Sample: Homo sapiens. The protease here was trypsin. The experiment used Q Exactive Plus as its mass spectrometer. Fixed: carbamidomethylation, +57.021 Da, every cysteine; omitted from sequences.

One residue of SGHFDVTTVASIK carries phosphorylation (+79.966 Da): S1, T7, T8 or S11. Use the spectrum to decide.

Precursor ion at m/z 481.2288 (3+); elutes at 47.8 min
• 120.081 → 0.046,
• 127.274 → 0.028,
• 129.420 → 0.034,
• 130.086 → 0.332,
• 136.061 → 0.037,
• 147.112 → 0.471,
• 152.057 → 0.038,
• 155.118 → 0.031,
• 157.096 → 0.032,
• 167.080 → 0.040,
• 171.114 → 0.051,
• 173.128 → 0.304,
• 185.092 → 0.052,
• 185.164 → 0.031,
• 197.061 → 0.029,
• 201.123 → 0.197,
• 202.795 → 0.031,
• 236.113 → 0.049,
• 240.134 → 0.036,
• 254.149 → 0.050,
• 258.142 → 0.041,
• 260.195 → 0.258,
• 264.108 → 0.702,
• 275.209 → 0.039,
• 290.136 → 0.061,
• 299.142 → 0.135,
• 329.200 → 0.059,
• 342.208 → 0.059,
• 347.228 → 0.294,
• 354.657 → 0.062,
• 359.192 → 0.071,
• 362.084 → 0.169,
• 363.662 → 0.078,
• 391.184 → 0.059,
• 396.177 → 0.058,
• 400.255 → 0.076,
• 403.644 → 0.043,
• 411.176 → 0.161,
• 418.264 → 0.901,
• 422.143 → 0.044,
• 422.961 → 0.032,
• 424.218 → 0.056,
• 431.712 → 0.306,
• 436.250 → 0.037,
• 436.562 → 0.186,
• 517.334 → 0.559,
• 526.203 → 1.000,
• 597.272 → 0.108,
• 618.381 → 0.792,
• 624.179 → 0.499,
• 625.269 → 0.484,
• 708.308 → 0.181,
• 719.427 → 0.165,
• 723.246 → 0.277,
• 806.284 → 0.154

The modified site is S1, giving S[Phospho]GHFDVTTVASIK. S1 fits b3 at 362.084, b5 at 624.179 and b6 at 723.246; the alternative, T7, fails to. Compatible with y6 at 618.381, b5 at 624.179 and b6 at 723.246: S1. Not compatible: T8. y4 at 418.264, y5 at 517.334 and y6 at 618.381 can be explained by S1 but not by S11.

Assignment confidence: secure, 99%
Labelled peaks: 120.081 -> immonium F | 130.086 -> y1-NH3 | 147.112 -> y1 | 171.114 -> internal VA | 201.123 -> y4-NH3²⁺ | 240.134 -> internal VAS-H2O | 258.142 -> internal VAS | 260.195 -> y2 | 264.108 -> b3-H3PO4 | 347.228 -> y3 | 359.192 -> internal TVAS | 362.084 -> b3 | 363.662 -> b7-H3PO4²⁺ | 400.255 -> y4-H2O | 403.644 -> b7-H2O²⁺ | 411.176 -> b4-H3PO4 | 418.264 -> y4 | 517.334 -> y5 | 526.203 -> b5-H3PO4 | 618.381 -> y6 | 624.179 -> b5 | 625.269 -> b6-H3PO4 | 719.427 -> y7 | 723.246 -> b6 | 806.284 -> b7-H2O